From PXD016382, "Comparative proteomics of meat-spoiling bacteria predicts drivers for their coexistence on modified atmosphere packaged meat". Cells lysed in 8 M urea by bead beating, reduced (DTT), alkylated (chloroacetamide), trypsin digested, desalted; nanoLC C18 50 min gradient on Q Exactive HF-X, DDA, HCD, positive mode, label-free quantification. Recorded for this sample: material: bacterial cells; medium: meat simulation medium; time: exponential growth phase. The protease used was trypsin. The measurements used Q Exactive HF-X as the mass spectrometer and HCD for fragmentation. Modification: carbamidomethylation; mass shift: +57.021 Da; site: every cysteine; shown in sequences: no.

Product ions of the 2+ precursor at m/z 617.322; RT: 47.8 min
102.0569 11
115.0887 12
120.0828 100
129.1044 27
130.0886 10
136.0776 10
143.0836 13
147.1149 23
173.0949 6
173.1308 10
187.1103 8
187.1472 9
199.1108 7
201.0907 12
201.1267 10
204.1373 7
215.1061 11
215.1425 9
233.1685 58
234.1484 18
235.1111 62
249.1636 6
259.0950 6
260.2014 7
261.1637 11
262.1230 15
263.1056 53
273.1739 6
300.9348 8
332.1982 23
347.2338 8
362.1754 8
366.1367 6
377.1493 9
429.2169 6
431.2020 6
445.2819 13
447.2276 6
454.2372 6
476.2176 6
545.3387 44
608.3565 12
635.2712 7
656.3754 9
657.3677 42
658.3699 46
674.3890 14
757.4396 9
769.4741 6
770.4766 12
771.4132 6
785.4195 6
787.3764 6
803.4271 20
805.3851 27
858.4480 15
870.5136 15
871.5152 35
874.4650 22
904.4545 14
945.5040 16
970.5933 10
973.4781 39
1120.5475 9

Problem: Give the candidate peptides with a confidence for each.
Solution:
  LFDSYYIGQK - 99%

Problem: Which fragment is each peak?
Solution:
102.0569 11 none
115.0887 12 none
120.0828 100 Imm-F
129.1044 27 y1-H2O
130.0886 10 y1-NH3
136.0776 10 Imm-Y
143.0836 13 none
147.1149 23 y1
173.0949 6 none
173.1308 10 none
187.1103 8 none
187.1472 9 none
199.1108 7 none
201.0907 12 none
201.1267 10 none
204.1373 7 none
215.1061 11 none
215.1425 9 none
233.1685 58 a2
234.1484 18 none
235.1111 62 none
249.1636 6 none
259.0950 6 none
260.2014 7 none
261.1637 11 b2
262.1230 15 none
263.1056 53 none
273.1739 6 none
300.9348 8 none
332.1982 23 y3
347.2338 8 none
362.1754 8 none
366.1367 6 internal DSY
377.1493 9 none
429.2169 6 none
431.2020 6 none
445.2819 13 y4
447.2276 6 none
454.2372 6 none
476.2176 6 none
545.3387 44 none
608.3565 12 none
635.2712 7 none
656.3754 9 none
657.3677 42 none
658.3699 46 none
674.3890 14 none
757.4396 9 none
769.4741 6 none
770.4766 12 none
771.4132 6 y6
785.4195 6 none
787.3764 6 none
803.4271 20 none
805.3851 27 none
858.4480 15 y7
870.5136 15 none
871.5152 35 none
874.4650 22 none
904.4545 14 none
945.5040 16 none
970.5933 10 none
973.4781 39 y8
1120.5475 9 y9
Likely interfering peptide: DDKFELGVAAEEPTISK (3+), giving y2 234.1484; y3 347.2338; y5 545.3387; y7 803.4271; b7 805.3851; y8 874.4650; b8 904.4545; y9 945.5040